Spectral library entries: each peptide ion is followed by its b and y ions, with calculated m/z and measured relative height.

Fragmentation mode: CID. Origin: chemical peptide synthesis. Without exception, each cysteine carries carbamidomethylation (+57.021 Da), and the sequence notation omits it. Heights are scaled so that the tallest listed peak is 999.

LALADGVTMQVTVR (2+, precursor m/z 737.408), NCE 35
274.187 88 y2
298.213 59 b3
369.250 423 b4
375.235 308 y3
467.263 6 y8^2
474.303 177 y4
484.277 230 b5
541.298 83 b6
553.287 48 y10^2
588.806 111 y11^2
602.362 457 y5
640.366 446 b7
645.348 346 y12^2
733.403 107 y6
741.414 53 b8
834.450 999 y7
872.455 156 b9
933.519 159 y8
990.540 450 y9
1000.513 166 b10
1099.582 630 b11
1105.567 370 y10
1176.604 186 y11
1200.629 145 b12
1289.688 34 y12
1299.698 143 b13
1360.725 4 y13

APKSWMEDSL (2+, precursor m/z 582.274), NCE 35
169.097 21 b2
219.134 331 y2
297.192 184 b3
334.161 141 y3
351.176 13 b6^2
384.224 93 b4
415.697 49 b7^2
463.203 293 y4
473.210 271 b8^2
516.726 999 b9^2
546.755 740 y9^2
570.303 315 b5
594.244 217 y5
701.344 792 b6
780.323 78 y6
830.387 793 b7
867.355 213 y7
945.413 695 b8
995.450 208 y8
1032.446 310 b9
1092.503 26 y9

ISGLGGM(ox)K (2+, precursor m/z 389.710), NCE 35
147.113 55 y1
201.123 363 b2
204.599 10 y4^2
258.145 83 b3
261.141 97 y5^2
289.652 31 y6^2
294.148 24 y2
333.168 76 y7^2
351.170 49 y3
371.229 500 b4
408.191 288 y4
428.250 27 b5
485.272 12 b6
521.275 95 y5
578.297 999 y6
632.307 53 b7
665.329 559 y7

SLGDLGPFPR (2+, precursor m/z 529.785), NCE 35
175.119 16 y1
201.123 191 b2
258.145 42 b3
272.172 196 y2
287.161 2 y5^2
343.703 26 y6^2
373.172 190 b4
401.216 2 y7^2
419.240 18 y3
429.727 110 y8^2
486.256 473 b5
486.269 473 y9^2
516.293 483 y4
543.277 172 b6
573.314 999 y5
640.330 10 b7
686.398 300 y6
787.398 142 b8
801.425 79 y7
858.447 948 y8
884.451 15 b9
971.531 2 y9

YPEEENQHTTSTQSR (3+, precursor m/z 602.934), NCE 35
175.119 4 y1
246.132 1 y4^2
261.123 118 b2
262.151 46 y2
289.648 4 y5^2
340.172 4 y6^2
390.166 91 b3
390.210 91 y3
459.225 106 y8^2
491.257 95 y4
514.209 254 b8^2
519.209 54 b4
523.255 31 y9^2
564.733 320 b9^2
578.289 172 y5
580.276 161 y10^2
615.257 19 b10^2
644.797 164 y11^2
648.251 43 b5
658.773 17 b11^2
679.337 367 y6
709.297 349 b12^2
709.319 349 y12^2
762.294 30 b6
773.840 999 y13^2
780.385 333 y7
816.842 17 b14^2
822.366 728 y14^2
890.353 82 b7
917.444 40 y8
1027.412 25 b8
1045.502 4 y9
1128.459 3 b9
1159.545 3 y10
1229.507 1 b10
1288.588 2 y11

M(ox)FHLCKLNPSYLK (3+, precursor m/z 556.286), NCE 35
212.134 11 y3^2
216.589 3 b3^2
260.197 30 y2
273.131 6 b4^2
295.111 70 b2
304.176 91 y5^2
353.146 9 b5^2
361.198 28 y6^2
417.193 95 b6^2
417.740 95 y7^2
423.260 50 y3
432.170 158 b3
473.736 318 b7^2
481.787 105 y8^2
510.292 137 y4
530.757 244 b8^2
545.254 216 b4
561.802 110 y9^2
579.283 15 b9^2
607.345 932 y5
618.344 239 y10^2
622.799 69 b10^2
686.874 999 y11^2
704.331 266 b11^2
705.285 229 b5
721.388 441 y6
760.873 299 b12^2
833.380 142 b6
834.472 224 y7
946.464 37 b7
962.567 34 y8
1060.507 43 b8
1122.598 25 y9
1157.559 1 b9
1235.682 6 y10
1244.591 2 b10
1407.655 1 b11

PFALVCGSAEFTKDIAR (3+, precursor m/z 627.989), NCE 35
180.124 1 y3^2
245.128 114 b2
246.156 28 y2
301.685 7 y5^2
316.166 148 b3
352.208 8 y6^2
359.240 49 y3
425.743 41 y7^2
429.250 112 b4
474.267 37 y4
490.264 16 y8^2
525.783 19 y9^2
528.318 100 b5
569.299 27 y10^2
597.809 183 y11^2
602.362 36 y5
677.825 465 y12^2
688.349 32 b6
703.410 30 y6
727.359 519 y13^2
745.370 14 b7
762.364 41 b14^2
783.901 378 y14^2
818.906 23 b15^2
819.419 999 y15^2
832.402 7 b8
850.478 34 y7
854.424 11 b16^2
892.954 256 y16^2
903.439 9 b9
979.521 17 y8
1032.482 13 b10
1050.558 7 y9
1137.590 5 y10
1179.550 4 b11
1194.611 6 y11
1280.598 8 b12
1354.642 3 y12
1453.710 1 y13